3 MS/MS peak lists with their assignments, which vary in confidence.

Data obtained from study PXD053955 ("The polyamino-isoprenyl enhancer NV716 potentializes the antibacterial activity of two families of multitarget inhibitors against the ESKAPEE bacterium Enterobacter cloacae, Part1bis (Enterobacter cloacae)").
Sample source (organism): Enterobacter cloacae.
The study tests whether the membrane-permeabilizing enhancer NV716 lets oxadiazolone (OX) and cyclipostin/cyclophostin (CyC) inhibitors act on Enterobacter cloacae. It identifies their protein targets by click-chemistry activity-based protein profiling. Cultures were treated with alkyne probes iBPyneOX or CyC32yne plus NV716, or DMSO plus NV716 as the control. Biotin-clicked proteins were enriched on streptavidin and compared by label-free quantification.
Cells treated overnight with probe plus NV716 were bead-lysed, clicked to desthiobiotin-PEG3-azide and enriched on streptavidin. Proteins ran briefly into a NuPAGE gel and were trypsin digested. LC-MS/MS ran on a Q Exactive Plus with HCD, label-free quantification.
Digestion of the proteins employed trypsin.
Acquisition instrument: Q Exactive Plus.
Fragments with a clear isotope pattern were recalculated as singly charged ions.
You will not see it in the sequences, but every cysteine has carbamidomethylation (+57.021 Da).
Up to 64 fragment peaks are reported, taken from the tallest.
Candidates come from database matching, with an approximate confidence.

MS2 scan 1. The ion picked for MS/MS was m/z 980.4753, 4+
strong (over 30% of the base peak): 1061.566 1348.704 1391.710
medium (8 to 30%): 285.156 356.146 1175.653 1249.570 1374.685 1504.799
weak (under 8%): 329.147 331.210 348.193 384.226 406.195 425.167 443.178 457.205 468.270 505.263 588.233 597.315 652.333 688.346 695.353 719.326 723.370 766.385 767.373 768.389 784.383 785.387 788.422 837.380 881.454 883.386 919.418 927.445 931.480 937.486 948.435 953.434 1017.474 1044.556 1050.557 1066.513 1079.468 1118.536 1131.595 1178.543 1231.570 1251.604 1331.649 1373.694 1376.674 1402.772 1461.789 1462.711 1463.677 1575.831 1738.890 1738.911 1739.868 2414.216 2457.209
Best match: NVAVFDTAFHQTMPEESYLYALPYSLYK[Carbamyl]EHGVR, probability 40%
Observed mass: 3917.872 Da
Fragment assignments:
  285.156 b3
  331.210 y3
  348.193 int LYA
  356.146 int PEE
  384.226 b4
  443.178 int PEES
  468.270 y4
  597.315 y5
  719.326 int PEESYL
  788.422 y13++
  931.480 y7
  1044.556 y8
  1131.595 y9
  1331.649 b12
  1373.694 y11-H2O
  1374.685 y11-NH3
  1391.710 y11
  1504.799 y12
  1575.831 y13
  1738.890 y14
  2457.209 y20

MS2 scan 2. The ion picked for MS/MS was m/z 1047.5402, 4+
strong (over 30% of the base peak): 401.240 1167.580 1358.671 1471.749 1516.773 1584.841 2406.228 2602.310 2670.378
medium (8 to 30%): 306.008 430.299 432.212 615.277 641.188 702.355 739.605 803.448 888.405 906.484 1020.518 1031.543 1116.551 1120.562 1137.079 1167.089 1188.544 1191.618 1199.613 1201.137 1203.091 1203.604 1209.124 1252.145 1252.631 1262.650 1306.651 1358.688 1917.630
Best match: ALEM[Oxidation]AGIDKDQIGLIVVATTSATHAFPSAACQVQNMLGIK with an M+1 precursor, probability 45%; or AIEM[Oxidation]AGIDKDQIGLIVVATTSATHAFPSAACQVQNMLGIK with an M+1 precursor, probability 45%
These differ only by I and L, which have the same mass.
Observed mass: 4186.132 Da (M+1 peak)
Fragment assignments (top candidate):
  430.299 y4
  702.355 b7
  803.448 y7
  1116.551 y21++
  1167.089 y22++
  1167.580 y22++ iso1
  1188.544 b11
  1252.145 y24++
  1358.671 b13
  1471.749 b14
  1516.773 y14
  1584.841 b15
  2602.310 y25
  2670.378 b26

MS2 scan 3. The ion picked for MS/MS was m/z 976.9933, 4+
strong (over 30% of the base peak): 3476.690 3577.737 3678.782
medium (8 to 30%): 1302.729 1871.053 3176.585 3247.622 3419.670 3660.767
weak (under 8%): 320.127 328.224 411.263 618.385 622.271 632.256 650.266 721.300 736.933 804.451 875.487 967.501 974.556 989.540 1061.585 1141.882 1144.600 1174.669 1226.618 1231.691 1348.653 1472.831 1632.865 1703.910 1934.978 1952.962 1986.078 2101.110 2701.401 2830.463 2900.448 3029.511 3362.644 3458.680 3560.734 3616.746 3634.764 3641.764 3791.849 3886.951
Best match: LITTGGDAFEAEREQWN[Deamidated]DANNVLTLRPGVVIGYER, probability 40%; or LITTGGDAFEAEREQWN[Deamidated]DANNVLTIRPGVVIGYER, probability 40%
These differ only by I and L, which have the same mass.
Observed mass: 3903.944 Da
Fragment assignments (top candidate):
  328.224 b3
  411.263 b4-H2O
  736.933 y13++
  967.501 y25+++
  989.540 y9
  1871.053 y17
  1986.078 y18
  2101.110 y19
  2900.448 y25
  3029.511 y26
  3176.585 y27
  3247.622 y28
  3362.644 y29
  3419.670 y30
  3458.680 y31-H2O
  3476.690 y31
  3560.734 y32-NH3
  3577.737 y32
  3660.767 y33-H2O
  3678.782 y33
  3791.849 y34